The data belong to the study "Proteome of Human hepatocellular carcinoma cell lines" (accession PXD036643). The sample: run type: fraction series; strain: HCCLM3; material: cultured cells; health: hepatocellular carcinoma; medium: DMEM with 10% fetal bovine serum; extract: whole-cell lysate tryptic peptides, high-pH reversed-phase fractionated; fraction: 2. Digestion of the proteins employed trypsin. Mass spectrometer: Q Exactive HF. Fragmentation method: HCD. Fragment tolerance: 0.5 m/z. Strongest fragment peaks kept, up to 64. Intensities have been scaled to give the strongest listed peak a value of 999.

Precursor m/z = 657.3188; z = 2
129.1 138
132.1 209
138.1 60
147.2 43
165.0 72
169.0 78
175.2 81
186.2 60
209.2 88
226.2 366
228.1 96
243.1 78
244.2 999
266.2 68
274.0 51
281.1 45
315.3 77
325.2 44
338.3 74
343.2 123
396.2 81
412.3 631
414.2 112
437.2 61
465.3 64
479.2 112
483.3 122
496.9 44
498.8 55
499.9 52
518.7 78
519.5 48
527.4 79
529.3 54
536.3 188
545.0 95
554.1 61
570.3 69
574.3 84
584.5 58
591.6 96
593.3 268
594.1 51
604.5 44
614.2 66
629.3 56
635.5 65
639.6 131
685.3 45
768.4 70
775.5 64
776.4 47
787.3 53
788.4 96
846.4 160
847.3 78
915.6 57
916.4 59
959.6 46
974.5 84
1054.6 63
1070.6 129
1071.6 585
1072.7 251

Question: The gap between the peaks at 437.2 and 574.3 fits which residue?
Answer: The separation is 137.1, consistent with histidine (H) at residue mass 137.1.

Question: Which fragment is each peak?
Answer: 175.2 is y1, 226.2 is b2-17, 243.1 is b2, 338.3 is y2, 437.2 is y3, 536.3 is y9^2, 574.3 is y4, 591.6 is y10-18^2, 775.5 is y6, 846.4 is y7, 847.3 is y7+i, 974.5 is y8, 1054.6 is y9-17, 1071.6 is y9, 1072.7 is y9+i

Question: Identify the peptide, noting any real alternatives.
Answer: NQPQANSHVYR [confident]

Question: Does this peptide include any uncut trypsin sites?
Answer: There are none.

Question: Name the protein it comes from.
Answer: Retinoblastoma-like protein 1 (RBL1, P28749), residues 870 to 880.

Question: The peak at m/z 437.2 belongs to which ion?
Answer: The peak at m/z 437.2 is assigned to y3, which represents the last 3 residues (VYR), charge 1+.